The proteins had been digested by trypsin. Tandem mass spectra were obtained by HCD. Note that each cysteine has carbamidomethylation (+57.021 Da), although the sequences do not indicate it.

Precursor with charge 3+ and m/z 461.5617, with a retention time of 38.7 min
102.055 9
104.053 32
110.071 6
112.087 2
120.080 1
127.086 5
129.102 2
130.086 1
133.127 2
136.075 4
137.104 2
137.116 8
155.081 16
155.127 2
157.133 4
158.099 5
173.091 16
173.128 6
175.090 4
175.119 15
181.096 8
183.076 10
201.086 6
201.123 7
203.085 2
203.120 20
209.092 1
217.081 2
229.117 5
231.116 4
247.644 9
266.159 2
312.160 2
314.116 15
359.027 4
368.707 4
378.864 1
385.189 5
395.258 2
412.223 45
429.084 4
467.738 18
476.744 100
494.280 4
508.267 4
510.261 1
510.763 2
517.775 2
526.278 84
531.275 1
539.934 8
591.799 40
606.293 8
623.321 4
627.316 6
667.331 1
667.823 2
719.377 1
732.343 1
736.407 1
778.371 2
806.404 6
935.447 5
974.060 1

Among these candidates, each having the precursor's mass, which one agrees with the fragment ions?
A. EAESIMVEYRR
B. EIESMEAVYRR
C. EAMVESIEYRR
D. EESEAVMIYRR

C, that is, EAMVESIEYRR. Series b and y, matched ions: 7 for A, 4 for B, 12 for C and 4 for D.

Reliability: 99%
Annotation: 175.119 = y_1, 494.280 = y_3, 247.644 = y_3 2+, 623.321 = y_4, 736.407 = y_5, 368.707 = y_5 2+, 412.223 = y_6 2+, 476.744 = y_7 2+, 526.278 = y_8 2+, 591.799 = y_9 2+, 627.316 = y_10 2+, 201.086 = b_2, 606.293 = y_4-NH3, 719.377 = y_5-NH3, 935.447 = y_7-NH3, 467.738 = y_7-H2O 2+, 183.076 = b_2-H2O, 314.116 = b_3-H2O, 102.055 = a_1, 173.091 = a_2, 173.128 = internal SI-CO, 175.090 = internal AM-CO, 201.123 = internal SI, 203.085 = internal AM, 203.120 = internal MV-CO, 217.081 = internal ES, 229.117 = internal VE, 231.116 = internal MV, 104.053 = imm M, 112.087 = imm R-NH3, 136.075 = imm Y